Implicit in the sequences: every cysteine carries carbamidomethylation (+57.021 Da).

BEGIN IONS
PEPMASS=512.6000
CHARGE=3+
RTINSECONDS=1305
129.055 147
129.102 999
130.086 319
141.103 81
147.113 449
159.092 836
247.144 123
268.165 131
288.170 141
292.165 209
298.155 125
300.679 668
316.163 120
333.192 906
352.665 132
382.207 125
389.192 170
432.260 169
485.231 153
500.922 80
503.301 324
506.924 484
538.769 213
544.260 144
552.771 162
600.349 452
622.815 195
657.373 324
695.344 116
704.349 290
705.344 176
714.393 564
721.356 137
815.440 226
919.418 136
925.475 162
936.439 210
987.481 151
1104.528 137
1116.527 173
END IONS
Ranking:
- KYKEGDTGGPAVWK 99%
Formula: C70H106N18O21 | Calculated mass: 1534.7780 Da | Precursor error: +0.1 ppm | Bond coverage: 12 of 13 | Source protein: Interferon regulatory factor 9 (IRF9, Q00978) | Protein positions: 68-81 | Taxon: Homo sapiens | Neutral mass: 1534.778 Da | Order not fixed by the main ion series: G5-D6
What each peak is: 129.102 -> y1-H2O; 130.086 -> y1-NH3; 147.113 -> y1; 159.092 -> immonium W; 268.165 -> internal-PAV; 292.165 -> b2; 300.679 -> y5^2; 316.163 -> y2-NH3; 333.192 -> y2; 352.665 -> b6-NH3^2; 432.260 -> y3; 503.301 -> y4; 506.924 -> parent-NH3^3; 544.260 -> b11-NH3^2; 552.771 -> b11^2; 600.349 -> y5; 622.815 -> y12^2; 657.373 -> y6; 695.344 -> b13^2; 704.349 -> y13^2; 714.393 -> y7; 721.356 -> b6; 815.440 -> y8; 919.418 -> b9-NH3; 936.439 -> b9; 987.481 -> y10; 1104.528 -> b11; 1116.527 -> y11

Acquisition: The biological source of the sample is Homo sapiens. The fragments were produced by HCD.